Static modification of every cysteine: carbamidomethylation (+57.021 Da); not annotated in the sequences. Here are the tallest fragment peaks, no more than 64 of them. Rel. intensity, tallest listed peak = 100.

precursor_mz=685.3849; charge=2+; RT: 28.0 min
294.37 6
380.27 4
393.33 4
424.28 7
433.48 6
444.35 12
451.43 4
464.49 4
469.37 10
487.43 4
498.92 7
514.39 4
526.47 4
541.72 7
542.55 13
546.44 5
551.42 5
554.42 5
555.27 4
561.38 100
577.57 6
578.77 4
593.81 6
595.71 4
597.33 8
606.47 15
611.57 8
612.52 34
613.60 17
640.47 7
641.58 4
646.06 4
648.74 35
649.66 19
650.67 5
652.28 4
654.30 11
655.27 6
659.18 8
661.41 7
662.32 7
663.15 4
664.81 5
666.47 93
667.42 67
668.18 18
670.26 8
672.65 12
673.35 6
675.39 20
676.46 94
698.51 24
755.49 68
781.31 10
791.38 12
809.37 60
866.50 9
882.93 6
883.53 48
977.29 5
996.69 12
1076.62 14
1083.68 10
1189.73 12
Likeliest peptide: ASGASLQGHPAVLR(+6)
Confidence: firm
Molecular formula: C52[13C]6H98N20O18
Cleavages seen: 11 of 13
Protein: Neuroguidin (Ngdn, Q9DB96)
Protein positions: 75-88
Organism: Mus musculus
What each peak is: {"294.37": "y2", "393.33": "y3", "464.49": "y4", "469.37": "b6-H2O", "487.43": "b6", "498.92": "y9^2", "542.55": "y10^2", "561.38": "y5", "597.33": "b7-H2O", "606.47": "y12^2", "654.30": "b8-H2O", "676.46": "precursor-H2O^2", "698.51": "y6", "755.49": "y7", "791.38": "b9-H2O", "809.37": "b9", "866.50": "y8-NH3", "883.53": "y8", "996.69": "y9", "1076.62": "b12", "1083.68": "y10", "1189.73": "b13"}

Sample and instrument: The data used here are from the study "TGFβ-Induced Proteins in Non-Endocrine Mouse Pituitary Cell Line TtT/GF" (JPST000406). The sample under study is from Mus musculus. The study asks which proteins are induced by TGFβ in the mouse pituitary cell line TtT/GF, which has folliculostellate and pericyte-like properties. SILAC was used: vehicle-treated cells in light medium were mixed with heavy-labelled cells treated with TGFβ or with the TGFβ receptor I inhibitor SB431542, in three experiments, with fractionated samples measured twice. Recorded for this sample: strain: TtT/GF; material: cultured cells; silac mix: vehicle (light) and TGFβ (heavy); fraction: fraction 23. For digestion, trypsin was used. MS used: LTQ Orbitrap. Fragment m/z values are accurate only to about 0.5.